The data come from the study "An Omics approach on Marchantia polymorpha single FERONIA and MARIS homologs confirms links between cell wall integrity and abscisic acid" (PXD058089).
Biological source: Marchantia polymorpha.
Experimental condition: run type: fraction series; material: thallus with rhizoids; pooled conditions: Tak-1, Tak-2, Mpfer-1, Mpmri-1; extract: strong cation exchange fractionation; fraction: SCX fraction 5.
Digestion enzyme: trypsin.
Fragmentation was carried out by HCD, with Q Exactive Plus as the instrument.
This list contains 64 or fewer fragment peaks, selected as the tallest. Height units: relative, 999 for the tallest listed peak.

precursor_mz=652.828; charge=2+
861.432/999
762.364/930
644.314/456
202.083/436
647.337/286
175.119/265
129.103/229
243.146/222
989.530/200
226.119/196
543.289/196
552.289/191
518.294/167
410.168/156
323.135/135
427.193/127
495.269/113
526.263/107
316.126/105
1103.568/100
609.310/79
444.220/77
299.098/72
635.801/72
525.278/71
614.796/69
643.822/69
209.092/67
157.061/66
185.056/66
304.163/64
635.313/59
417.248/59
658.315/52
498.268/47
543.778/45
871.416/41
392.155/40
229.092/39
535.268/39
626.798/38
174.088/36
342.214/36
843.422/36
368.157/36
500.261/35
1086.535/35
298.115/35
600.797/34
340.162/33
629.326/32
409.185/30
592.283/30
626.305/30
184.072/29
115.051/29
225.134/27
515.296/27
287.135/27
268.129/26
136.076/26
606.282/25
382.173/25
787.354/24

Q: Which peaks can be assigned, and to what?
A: y1 175.119; y2 304.163; y3 417.248; y4 518.294; y5 647.337; y6 762.364; y7 861.432; y8 989.530; y8++ 495.269; y9 1103.568; y9++ 552.289; y10++ 609.310; b2 202.083; b3 316.126; b4 444.220; b5 543.289; b6 658.315; b7 787.354; y2-NH3 287.135; y5-H2O 629.326; y7-H2O 843.422; y9-NH3 1086.535; y9-NH3++ 543.778; y10-NH3++ 600.797; b2-H2O 184.072; b2-NH3 185.056; b3-H2O 298.115; b3-NH3 299.098; b4-NH3 427.193; b5-H2O 525.278; b5-NH3 526.263; a2 174.088; a5 515.296; parent-H2O++ 643.822; parent-NH3++ 644.314; int NN 229.092; int NK 243.146; int NKV 342.214

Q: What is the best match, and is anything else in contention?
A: SNNKVDETIER
Reliability: almost certain, 99%

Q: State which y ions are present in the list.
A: y1, y2, y3, y4, y5, y6, y7, y8, y9 and y10.

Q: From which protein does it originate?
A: 6-phosphogluconate dehydrogenase, decarboxylating (Mp_5g10660, A0AAF6BH09), residues 38 to 48.